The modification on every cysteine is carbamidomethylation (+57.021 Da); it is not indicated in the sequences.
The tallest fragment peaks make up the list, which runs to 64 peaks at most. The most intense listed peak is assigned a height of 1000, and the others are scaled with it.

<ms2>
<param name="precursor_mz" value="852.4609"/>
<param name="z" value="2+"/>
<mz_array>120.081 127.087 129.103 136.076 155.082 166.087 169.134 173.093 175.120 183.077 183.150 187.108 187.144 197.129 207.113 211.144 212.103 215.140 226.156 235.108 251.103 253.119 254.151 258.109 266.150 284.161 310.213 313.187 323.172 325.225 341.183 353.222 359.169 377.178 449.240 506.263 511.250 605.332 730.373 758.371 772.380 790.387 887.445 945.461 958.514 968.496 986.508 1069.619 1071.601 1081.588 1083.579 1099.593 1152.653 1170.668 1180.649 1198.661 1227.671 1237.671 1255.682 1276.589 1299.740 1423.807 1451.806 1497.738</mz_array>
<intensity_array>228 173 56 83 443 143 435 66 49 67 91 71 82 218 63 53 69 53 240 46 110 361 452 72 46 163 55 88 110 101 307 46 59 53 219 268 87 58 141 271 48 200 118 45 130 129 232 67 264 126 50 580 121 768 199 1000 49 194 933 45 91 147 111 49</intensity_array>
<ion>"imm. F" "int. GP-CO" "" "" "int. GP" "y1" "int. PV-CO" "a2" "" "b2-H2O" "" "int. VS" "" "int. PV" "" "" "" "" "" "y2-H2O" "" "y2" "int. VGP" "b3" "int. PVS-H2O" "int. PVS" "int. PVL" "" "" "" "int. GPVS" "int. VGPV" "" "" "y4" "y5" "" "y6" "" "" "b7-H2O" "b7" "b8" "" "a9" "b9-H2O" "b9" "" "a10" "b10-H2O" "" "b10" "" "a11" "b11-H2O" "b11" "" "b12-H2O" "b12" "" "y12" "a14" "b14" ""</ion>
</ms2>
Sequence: EAGFQTRPVLVGPVSF (confidence 0.99)
Elemental formula: C79H122N20O22
Monoisotopic mass: 1702.9043 Da
Precursor mass error: +1.8 ppm
Explained intensity: 80%
Organism: Sordaria macrospora
Neutral mass: 1702.907 Da
Peptide ends: one end was not made by the enzyme
Residues whose order the peaks leave open: E1-G3, Q5-R7, P13-V14

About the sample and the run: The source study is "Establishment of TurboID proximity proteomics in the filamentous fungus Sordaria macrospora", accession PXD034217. Sampled organism(s): Sordaria macrospora. Experimental condition: material: mycelium; medium: Sordaria Westergaard's medium with 50 nM biotin and 40 mg/L arginine; time: 4 days growth; treatment: biotin boost 10 µM, 30 min; extract: biotin affinity purification (Strep-Tactin). The enzyme used for digestion was trypsin. The data come from Q Exactive HF. Charge deconvolution was applied to those fragments whose charge was readable.